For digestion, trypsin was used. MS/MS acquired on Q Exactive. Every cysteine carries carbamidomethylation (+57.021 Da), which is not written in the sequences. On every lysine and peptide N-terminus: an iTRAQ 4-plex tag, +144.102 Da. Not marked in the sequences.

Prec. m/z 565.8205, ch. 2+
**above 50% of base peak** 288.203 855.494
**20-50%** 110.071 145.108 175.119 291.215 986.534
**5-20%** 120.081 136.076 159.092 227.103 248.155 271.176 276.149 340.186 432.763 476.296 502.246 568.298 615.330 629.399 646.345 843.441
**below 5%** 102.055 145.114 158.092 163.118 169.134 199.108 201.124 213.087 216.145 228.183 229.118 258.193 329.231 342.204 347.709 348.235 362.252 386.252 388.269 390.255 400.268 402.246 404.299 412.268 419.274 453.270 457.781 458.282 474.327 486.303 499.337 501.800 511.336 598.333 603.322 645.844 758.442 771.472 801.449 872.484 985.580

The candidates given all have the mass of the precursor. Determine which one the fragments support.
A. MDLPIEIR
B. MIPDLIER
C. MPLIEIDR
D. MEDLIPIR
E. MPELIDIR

E, peptide MPELIDIR. b and y ions with a match: 5 for A, 3 for B, 4 for C, 5 for D and 9 for E.

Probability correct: 0.99
Identified fragments:
Imm-E	102.055
tag ion	145.108
y1-17	158.092
y1	175.119
internal PE-28	199.108
internal ID-28	201.124
internal PE	227.103
internal ID	229.118
a1	248.155
y2-17	271.176
b1	276.149
y2	288.203
internal PEL	340.186
internal LID	342.204
internal PELI	453.270
b3	502.246
internal PELID	568.298
b4	615.330
y5	629.399
y6	758.442
b6	843.441
y7	855.494